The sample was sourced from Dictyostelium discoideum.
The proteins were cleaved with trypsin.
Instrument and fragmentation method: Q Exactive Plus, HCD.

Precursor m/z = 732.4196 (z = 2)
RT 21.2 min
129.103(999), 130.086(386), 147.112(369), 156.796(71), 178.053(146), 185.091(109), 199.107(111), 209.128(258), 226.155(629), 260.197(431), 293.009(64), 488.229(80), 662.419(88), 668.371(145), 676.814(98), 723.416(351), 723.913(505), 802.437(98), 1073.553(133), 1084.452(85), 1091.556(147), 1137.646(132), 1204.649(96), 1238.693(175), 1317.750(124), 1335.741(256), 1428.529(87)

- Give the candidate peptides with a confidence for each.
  {"KPTTTTTATTSILK": "99%"}

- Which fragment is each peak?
  129.103 = y1-H2O+; 130.086 = y1-NH3+; 147.112 = y1+; 199.107 = int PT; 209.128 = b2-NH3+; 226.155 = b2+; 260.197 = y2+; 662.419 = y6+; 668.371 = y13++; 723.416 = prec-H2O++; 723.913 = prec-NH3++; 802.437 = b8+; 1073.553 = b11-H2O+; 1091.556 = b11+; 1137.646 = y11+; 1204.649 = b12+; 1238.693 = y12+; 1317.750 = b13+; 1335.741 = y13+

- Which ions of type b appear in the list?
  b2, b8, b11, b12 and b13.

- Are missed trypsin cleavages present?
  No missed sites.

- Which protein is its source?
  Nuclear pore complex protein DDB_G0274915 (DDB_G0274915, Q555D2), residues 230 to 243.

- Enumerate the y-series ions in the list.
  y1, y2, y6, y11, y12 and y13.